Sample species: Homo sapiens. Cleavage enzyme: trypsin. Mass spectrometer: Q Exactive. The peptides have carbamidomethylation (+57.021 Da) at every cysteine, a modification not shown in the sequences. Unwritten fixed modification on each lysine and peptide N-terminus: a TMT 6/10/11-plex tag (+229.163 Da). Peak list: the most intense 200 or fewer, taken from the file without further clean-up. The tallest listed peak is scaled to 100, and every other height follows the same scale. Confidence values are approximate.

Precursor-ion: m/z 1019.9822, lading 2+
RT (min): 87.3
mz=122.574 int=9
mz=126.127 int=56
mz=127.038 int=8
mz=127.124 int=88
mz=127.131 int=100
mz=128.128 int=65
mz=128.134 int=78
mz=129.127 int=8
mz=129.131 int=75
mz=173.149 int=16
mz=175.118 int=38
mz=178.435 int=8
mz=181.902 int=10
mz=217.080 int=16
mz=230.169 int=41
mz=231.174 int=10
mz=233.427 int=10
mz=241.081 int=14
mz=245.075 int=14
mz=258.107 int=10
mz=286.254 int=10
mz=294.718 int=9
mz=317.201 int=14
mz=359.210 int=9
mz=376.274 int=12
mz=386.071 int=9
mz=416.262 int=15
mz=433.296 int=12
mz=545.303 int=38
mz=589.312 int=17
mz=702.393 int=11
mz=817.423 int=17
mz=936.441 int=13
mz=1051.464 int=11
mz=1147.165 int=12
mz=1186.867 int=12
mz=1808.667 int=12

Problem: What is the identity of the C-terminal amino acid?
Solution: Arginine, i.e. R.

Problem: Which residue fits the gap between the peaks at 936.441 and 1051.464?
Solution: The spacing comes out at 115.023. That corresponds to aspartate (D), residue mass 115.027.

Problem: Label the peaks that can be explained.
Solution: 127.131 reporter ion, 127.124 reporter ion, 128.134 reporter ion, 129.131 reporter ion, 128.128 reporter ion, 126.127 reporter ion, 230.169 intact tag, 175.118 y1, 545.303 y4, 589.312 b4, 817.423 b6, 217.080 int. DE-CO, 416.262 y3, 245.075 int. DE, 317.201 b1, 936.441 y7, 1051.464 y8, 702.393 b5, 258.107 int. EQ, 231.174 intact tag isotope, 129.127 reporter ion

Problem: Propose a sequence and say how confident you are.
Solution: SGTNLDGNDEFDEQLR
Estimated probability: 99%
Alternative assignments: none

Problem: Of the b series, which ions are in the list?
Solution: b1, b4, b5 and b6.

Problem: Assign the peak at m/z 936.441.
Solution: m/z 936.441 is y7: the last 7 residues (EFDEQLR), charge 1+.

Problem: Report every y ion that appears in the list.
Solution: y1, y3, y4, y7 and y8.

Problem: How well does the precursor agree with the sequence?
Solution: Calc. m/z 1019.9794, error +2.8 ppm.